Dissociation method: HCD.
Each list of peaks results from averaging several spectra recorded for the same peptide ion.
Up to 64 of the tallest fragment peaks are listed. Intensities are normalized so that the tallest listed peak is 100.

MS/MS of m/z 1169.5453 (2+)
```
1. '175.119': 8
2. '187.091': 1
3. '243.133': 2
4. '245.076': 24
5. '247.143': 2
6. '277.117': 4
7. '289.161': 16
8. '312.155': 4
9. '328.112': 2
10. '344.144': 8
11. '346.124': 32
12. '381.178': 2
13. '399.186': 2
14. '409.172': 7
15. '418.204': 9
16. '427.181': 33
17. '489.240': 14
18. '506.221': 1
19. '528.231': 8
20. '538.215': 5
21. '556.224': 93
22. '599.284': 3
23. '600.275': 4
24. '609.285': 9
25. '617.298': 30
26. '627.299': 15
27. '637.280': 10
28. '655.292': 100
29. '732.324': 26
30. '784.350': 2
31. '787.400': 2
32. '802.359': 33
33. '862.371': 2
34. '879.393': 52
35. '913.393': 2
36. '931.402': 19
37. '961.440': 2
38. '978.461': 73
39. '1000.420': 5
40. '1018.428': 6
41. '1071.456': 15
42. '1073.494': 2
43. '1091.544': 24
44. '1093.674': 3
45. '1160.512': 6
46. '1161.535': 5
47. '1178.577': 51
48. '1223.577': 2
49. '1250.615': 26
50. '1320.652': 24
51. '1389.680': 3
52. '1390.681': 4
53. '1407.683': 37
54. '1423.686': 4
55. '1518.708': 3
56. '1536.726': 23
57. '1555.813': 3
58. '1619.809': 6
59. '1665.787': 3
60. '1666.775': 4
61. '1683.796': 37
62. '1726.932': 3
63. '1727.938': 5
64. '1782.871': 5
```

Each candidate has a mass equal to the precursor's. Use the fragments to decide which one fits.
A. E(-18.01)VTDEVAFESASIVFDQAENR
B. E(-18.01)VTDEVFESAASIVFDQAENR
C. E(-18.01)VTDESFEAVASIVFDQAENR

Final answer: B, E(-18.01)VTDEVFESAASIVFDQAENR.

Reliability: almost certain, 99%
Labelled peaks:
175.119: y1+
245.076: internal-DE
247.143: internal-VF
277.117: internal-FE
289.161: y2+
312.155: b3+
328.112: internal-TDE-H2O
344.144: internal-DEV
346.124: internal-TDE
399.186: a4+
409.172: b4-H2O+
418.204: y3+
427.181: b4+
489.240: y4+
528.231: a5+
538.215: b5-H2O+
556.224: b5+
599.284: y5-H2O+
600.275: y5-NH3+
617.298: y5+
627.299: a6+
637.280: b6-H2O+
655.292: b6+
732.324: y6+
784.350: b7-H2O+
802.359: b7+
862.371: y7-NH3+
879.393: y7+
913.393: b8-H2O+
931.402: b8+
961.440: y8-NH3+
978.461: y8+
1000.420: b9-H2O+
1018.428: b9+
1071.456: b10-H2O+
1091.544: y9+
1160.512: b11+
1178.577: y10+
1320.652: y12+
1389.680: y13-H2O+
1390.681: y13-H2O+ isotope
1407.683: y13+
1518.708: y14-H2O+
1536.726: y14+
1665.787: y15-H2O+
1666.775: y15-NH3+
1683.796: y15+
1782.871: y16+